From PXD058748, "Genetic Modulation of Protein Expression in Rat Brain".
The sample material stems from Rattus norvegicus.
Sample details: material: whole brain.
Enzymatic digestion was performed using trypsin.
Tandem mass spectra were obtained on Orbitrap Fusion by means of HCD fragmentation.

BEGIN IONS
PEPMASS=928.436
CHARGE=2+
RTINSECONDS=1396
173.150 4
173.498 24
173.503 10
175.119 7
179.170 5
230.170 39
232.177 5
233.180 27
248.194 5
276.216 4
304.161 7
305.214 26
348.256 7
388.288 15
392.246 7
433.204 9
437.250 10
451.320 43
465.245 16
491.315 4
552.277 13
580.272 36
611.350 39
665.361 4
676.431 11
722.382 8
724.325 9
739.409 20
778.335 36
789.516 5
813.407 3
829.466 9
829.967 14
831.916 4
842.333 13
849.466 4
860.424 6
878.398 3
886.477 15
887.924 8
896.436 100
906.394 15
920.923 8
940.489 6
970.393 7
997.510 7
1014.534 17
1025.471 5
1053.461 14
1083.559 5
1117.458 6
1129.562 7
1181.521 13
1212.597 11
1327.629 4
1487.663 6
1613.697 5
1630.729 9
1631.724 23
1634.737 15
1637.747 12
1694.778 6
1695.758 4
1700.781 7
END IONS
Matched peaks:
tag ion 305.21
a1 437.25
y1 451.32
b1 465.25
a2 552.28
b2 580.27
y2 611.35
y3-NH3 722.38
y3 739.41
b4-CH4SO 778.34
b4 842.33
y4 886.48
parent-CH4SO 2+ 896.44
b5-CH4SO 906.39
b5 970.39
y5-NH3 997.51
y5 1014.53
b6-CH4SO 1053.46
b6 1117.46
y6 1129.56
b7-CH4SO 1181.52
y7-CH4SO 1212.60
y8-CH4SO 1327.63
Leading candidate: (+304.21)-C(+57.02)DM(+15.99)DQFQC(+57.02)K(+304.21)
Certainty: firm, 99%
Modified residues: a TMTpro tag on the N-terminus, carbamidomethylation on C1, oxidation on M3, carbamidomethylation on C8 and a TMTpro tag on K9; Molecular formula: C64[13C]14H124N16[15N]4O25S3; Monoisotopic mass: 1854.8560 Da; Bonds covered: 8 of 8; Protein: Prolow-density lipoprotein receptor-related protein 1 (Lrp1, G3V928); Precursor neutral mass: 1854.857 Da; Stretches of unproven order: none